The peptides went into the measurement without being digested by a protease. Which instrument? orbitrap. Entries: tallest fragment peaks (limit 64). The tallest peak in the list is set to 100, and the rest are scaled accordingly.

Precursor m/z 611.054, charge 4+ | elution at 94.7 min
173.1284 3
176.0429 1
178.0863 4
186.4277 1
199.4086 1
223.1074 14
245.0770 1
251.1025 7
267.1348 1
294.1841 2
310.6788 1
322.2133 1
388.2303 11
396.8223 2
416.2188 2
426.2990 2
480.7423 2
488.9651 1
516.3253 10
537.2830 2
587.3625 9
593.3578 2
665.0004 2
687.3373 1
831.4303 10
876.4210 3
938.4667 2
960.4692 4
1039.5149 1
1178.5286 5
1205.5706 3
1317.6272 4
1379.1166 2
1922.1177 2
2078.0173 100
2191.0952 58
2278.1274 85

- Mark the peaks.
  388.2303 y4 | 516.3253 y5 +K | 587.3625 y6 +A | 294.1841 y6++ | 831.4303 y8 +DE | 416.2188 y8++ | 960.4692 y9 +E | 480.7423 y9++ | 537.2830 y10++ +L | 1317.6272 y12 +DE | 2078.0173 y18 | 1039.5149 y18++ | 2191.0952 y19 +I | 2278.1274 y20 +S | 251.1025 b2 +YS | 223.1074 a2 | 245.0770 internal-DE

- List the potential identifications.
  YSISQERFLDELEDEAKAARA, 0.99

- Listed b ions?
  b2.

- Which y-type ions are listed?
  y4, y5, y6, y8, y9, y10, y12, y18, y19 and y20.

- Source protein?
  Cytochrome c oxidase assembly factor 3 homolog, mitochondrial (COA3, Q9Y2R0), residues 77 to 97.